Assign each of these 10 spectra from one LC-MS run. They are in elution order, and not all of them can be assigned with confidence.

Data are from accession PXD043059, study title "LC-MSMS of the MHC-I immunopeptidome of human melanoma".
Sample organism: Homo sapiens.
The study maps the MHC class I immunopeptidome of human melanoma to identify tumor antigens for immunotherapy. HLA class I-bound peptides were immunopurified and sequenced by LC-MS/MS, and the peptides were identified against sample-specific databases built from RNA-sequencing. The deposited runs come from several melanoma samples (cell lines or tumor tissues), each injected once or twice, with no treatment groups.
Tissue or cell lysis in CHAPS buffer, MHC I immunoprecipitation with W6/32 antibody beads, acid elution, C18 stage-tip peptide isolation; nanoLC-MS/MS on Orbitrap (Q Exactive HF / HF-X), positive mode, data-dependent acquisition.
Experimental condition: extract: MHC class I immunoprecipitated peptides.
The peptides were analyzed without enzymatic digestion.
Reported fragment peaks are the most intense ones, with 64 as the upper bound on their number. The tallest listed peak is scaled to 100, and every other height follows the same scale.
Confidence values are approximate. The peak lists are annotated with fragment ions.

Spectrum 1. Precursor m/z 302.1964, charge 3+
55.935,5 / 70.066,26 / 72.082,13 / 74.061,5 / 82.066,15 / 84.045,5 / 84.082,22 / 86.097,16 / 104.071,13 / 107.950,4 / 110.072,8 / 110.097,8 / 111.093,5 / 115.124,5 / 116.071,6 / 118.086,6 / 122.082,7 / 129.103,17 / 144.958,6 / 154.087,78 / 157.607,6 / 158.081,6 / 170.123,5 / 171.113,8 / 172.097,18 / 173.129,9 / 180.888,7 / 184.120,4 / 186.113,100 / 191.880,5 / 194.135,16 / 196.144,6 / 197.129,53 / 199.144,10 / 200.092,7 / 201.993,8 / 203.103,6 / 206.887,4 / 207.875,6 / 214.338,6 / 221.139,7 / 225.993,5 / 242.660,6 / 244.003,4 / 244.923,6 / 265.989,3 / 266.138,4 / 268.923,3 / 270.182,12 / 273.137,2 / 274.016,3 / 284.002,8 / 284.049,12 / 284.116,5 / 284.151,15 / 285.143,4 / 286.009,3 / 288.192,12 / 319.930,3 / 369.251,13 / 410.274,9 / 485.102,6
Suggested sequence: no reliable match

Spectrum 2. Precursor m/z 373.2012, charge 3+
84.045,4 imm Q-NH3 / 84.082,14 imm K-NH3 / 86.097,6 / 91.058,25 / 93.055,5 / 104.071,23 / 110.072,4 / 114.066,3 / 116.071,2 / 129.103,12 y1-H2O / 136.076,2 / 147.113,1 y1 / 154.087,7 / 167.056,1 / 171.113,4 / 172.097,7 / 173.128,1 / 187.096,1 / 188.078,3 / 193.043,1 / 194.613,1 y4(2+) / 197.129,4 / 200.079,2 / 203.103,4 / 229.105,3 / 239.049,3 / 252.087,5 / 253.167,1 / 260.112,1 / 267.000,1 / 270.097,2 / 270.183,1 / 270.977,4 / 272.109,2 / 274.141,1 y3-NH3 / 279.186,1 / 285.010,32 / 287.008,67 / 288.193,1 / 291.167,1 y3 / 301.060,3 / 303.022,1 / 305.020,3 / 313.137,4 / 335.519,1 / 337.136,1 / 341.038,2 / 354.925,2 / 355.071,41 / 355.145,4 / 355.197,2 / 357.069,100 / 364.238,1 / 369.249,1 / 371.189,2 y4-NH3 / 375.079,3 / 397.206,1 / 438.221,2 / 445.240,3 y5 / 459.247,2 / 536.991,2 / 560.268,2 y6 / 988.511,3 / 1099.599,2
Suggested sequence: TQKTVDGPSGK
Match probability: 0.90
Theoretical neutral mass: 1116.5775 Da
Mass error: +3.8 ppm
Bonds covered: 5 of 10

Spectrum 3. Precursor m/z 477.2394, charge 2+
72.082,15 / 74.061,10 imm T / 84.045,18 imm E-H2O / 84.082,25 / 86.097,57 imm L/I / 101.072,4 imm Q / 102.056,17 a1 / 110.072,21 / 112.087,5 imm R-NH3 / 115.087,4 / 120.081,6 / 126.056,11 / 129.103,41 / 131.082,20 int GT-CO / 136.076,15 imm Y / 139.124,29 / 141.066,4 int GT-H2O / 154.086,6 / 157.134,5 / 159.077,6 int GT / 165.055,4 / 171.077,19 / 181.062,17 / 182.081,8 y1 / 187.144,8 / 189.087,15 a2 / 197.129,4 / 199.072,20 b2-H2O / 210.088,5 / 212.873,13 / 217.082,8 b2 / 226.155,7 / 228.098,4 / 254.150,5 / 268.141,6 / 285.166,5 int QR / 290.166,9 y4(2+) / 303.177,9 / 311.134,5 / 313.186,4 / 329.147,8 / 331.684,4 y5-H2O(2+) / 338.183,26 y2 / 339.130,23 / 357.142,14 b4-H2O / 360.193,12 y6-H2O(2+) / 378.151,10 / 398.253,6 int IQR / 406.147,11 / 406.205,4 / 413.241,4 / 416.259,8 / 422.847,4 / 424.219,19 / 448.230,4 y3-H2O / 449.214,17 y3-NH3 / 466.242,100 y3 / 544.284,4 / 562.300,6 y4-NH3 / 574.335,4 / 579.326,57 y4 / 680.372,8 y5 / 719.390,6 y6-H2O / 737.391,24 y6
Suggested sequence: ESGTIQRY
Match probability: 0.99
Theoretical neutral mass: 952.4614 Da
Mass error: +3.0 ppm
Bonds covered: 6 of 7

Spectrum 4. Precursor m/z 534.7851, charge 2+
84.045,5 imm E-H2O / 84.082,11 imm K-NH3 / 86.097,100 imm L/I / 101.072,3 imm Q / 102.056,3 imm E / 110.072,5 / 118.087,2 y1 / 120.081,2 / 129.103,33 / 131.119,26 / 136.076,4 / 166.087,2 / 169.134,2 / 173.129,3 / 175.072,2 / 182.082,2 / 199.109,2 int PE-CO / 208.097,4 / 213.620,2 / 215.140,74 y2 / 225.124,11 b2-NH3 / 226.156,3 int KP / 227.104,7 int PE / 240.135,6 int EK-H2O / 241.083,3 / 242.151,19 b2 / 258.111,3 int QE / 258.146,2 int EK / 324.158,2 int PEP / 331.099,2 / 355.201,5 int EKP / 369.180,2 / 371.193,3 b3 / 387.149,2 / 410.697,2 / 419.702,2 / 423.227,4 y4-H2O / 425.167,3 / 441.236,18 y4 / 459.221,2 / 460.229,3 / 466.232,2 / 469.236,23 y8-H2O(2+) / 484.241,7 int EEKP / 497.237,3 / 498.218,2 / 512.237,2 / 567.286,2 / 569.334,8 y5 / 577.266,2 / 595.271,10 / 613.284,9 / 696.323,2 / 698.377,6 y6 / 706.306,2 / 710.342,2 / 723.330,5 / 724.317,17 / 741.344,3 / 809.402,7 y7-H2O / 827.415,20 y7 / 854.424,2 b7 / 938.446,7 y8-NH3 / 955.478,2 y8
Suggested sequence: IQEEKPEPV
Match probability: 0.99
Theoretical neutral mass: 1067.5499 Da
Mass error: +5.4 ppm
Bonds covered: 7 of 8

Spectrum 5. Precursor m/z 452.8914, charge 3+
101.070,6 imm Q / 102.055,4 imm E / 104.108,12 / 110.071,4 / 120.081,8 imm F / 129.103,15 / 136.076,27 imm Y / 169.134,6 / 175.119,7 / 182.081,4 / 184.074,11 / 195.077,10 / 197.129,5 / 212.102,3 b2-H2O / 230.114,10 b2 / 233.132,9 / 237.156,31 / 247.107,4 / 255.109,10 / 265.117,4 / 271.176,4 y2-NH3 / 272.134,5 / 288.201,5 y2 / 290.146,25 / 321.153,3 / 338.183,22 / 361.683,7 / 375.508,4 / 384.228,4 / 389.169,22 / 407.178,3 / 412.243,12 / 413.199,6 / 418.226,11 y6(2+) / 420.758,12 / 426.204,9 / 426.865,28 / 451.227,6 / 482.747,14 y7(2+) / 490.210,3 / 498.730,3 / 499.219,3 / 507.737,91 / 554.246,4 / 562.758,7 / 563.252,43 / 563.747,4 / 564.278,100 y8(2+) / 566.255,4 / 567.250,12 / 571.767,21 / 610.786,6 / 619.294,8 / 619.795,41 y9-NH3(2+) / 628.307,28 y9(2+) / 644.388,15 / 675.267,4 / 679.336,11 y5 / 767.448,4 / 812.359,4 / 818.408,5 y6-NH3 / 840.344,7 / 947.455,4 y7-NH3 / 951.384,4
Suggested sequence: TQYERDFERI
Match probability: 0.99
Theoretical neutral mass: 1355.6470 Da
Mass error: +4.0 ppm
Bonds covered: 6 of 9

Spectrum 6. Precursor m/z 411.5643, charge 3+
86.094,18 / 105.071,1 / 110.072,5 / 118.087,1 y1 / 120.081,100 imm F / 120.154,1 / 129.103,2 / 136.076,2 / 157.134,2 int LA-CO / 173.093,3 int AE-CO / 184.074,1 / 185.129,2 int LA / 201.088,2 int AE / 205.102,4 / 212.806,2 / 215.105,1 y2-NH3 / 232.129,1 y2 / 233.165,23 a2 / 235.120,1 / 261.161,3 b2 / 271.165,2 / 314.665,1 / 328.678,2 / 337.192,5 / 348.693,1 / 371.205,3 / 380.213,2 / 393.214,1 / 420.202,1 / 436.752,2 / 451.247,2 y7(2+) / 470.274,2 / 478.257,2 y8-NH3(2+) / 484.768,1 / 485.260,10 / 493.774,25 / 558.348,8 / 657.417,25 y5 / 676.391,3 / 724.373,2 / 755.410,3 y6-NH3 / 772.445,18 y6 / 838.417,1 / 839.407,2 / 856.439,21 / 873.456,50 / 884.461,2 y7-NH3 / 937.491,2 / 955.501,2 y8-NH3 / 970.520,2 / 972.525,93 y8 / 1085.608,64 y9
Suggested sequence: FLAEDRRINV
Match probability: 0.98
Theoretical neutral mass: 1231.6673 Da
Mass error: +3.0 ppm
Bonds covered: 7 of 9

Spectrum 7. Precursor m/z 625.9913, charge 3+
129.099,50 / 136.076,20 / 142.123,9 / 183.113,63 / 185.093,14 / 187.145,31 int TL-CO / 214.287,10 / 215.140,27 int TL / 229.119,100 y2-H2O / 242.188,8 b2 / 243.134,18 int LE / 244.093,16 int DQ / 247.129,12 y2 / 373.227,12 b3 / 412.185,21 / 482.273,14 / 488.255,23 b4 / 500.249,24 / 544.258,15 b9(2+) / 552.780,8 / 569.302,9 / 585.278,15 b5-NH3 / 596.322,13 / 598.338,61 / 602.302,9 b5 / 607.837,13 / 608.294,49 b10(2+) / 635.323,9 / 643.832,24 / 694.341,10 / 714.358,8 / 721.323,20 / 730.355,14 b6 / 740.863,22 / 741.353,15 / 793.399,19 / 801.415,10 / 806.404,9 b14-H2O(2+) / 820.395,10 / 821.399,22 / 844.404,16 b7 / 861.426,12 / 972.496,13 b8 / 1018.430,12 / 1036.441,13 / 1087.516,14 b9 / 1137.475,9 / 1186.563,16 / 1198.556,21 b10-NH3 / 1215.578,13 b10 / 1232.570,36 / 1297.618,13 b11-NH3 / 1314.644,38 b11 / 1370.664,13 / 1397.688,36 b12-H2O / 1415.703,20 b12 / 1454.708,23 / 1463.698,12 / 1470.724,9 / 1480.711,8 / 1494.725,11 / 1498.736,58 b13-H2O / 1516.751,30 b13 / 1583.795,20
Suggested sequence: KLMDNQNKDQVTTLEV
Match probability: 0.99
Theoretical neutral mass: 1874.9408 Da
Mass error: +6.0 ppm
Bonds covered: 13 of 15

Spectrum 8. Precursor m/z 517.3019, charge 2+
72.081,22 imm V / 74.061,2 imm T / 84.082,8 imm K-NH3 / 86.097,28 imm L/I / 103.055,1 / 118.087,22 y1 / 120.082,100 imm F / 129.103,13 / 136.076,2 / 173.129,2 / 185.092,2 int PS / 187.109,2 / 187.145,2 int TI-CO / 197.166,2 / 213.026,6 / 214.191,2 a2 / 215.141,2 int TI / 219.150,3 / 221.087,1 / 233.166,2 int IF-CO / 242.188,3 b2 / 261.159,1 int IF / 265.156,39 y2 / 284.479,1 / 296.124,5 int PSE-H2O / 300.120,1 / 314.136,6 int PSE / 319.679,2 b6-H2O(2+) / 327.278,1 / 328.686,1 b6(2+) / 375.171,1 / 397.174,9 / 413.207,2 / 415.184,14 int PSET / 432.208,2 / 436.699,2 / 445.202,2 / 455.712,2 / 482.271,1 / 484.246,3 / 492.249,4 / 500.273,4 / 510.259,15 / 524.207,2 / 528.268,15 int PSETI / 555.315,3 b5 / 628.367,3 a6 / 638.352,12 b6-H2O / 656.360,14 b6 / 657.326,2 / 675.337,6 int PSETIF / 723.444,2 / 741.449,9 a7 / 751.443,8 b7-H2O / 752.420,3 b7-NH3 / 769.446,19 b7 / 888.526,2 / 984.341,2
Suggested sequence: KLPSETIFV
Match probability: 0.90
Theoretical neutral mass: 1032.5855 Da
Mass error: +3.6 ppm
Bonds covered: 5 of 8

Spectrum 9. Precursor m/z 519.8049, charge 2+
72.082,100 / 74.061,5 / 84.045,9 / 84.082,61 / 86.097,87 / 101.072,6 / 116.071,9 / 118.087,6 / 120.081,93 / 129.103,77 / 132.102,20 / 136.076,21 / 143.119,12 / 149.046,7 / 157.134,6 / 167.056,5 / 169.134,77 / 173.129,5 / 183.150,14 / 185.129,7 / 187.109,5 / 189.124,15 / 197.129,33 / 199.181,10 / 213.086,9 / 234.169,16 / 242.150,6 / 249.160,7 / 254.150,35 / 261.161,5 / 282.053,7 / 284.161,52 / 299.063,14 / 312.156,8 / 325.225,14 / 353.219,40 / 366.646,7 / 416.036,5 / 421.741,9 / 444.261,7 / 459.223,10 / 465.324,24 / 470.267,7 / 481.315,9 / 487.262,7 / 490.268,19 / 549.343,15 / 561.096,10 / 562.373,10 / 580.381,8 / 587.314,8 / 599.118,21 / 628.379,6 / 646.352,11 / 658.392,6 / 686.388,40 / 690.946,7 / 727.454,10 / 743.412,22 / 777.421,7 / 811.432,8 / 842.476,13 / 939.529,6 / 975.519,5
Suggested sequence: unassigned

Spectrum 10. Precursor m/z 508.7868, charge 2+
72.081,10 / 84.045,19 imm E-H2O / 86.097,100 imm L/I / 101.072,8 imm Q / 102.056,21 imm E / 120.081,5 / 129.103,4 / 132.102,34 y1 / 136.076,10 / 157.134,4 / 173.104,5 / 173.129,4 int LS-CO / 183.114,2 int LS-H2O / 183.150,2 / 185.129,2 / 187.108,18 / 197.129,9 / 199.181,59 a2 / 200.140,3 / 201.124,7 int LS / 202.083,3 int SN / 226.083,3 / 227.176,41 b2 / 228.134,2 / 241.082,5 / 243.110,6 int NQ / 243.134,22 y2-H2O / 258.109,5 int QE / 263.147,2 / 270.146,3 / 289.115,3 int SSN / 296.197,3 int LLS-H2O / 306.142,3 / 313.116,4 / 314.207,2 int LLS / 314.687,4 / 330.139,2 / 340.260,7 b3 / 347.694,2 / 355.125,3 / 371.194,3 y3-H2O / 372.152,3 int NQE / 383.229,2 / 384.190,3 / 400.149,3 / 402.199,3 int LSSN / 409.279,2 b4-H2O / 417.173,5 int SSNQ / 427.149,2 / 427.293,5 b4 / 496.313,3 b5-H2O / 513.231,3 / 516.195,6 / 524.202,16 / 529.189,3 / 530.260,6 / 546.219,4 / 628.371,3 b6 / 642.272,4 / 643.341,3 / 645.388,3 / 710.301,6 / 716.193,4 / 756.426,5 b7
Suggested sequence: LLLSSNQEL
Match probability: 0.90
Theoretical neutral mass: 1015.5550 Da
Mass error: +4.0 ppm
Bonds covered: 6 of 8